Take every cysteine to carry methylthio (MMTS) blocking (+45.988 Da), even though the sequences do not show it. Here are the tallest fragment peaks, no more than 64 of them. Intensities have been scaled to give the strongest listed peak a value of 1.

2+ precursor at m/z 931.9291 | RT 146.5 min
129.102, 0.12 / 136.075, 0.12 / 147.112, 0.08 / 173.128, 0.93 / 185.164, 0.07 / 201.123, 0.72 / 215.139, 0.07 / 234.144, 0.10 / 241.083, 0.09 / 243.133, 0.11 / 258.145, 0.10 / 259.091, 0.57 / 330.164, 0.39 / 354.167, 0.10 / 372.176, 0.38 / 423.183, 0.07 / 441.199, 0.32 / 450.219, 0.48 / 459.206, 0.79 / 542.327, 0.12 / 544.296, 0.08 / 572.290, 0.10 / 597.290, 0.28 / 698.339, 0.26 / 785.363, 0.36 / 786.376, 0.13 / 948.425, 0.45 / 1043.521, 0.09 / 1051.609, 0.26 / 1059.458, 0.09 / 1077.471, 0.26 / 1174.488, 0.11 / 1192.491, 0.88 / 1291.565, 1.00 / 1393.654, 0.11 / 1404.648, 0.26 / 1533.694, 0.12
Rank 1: SLEEIVDEYSTFSESK (confidence 99%)
Modifications: none
Molecular formula: C81H123N17O33
Theoretical neutral mass: 1861.8469 Da
Explained intensity: 93%
Cleavages seen: 13 of 15
Protein match: NADP-specific glutamate dehydrogenase 2 (GDH3, P39708)
Protein positions: 277-292
Protein's organism: Saccharomyces cerevisiae
Ion assignments: 129.102 = y1-H2O; 136.075 = imm Y; 147.112 = y1; 173.128 = a2; 201.123 = b2; 215.139 = internal LE-CO; 234.144 = y2; 241.083 = internal EE-H2O; 243.133 = internal LE; 259.091 = internal EE; 330.164 = b3; 354.167 = internal LEE-H2O; 372.176 = internal LEE; 423.183 = internal STFS; 441.199 = b4-H2O; 450.219 = y4; 459.206 = b4; 544.296 = a5; 572.290 = b5; 597.290 = y5; 698.339 = y6; 785.363 = y7; 786.376 = b7; 948.425 = y8; 1059.458 = y9-H2O; 1077.471 = y9; 1174.488 = y10-H2O; 1192.491 = y10; 1291.565 = y11; 1404.648 = y12; 1533.694 = y13

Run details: The analysed material came from Saccharomyces cerevisiae. Sample conditions: material: whole cell lysate, affinity pulldown eluate; medium: YPD; time: mid-exponential phase. Cleaved with trypsin. Acquired on Q Exactive.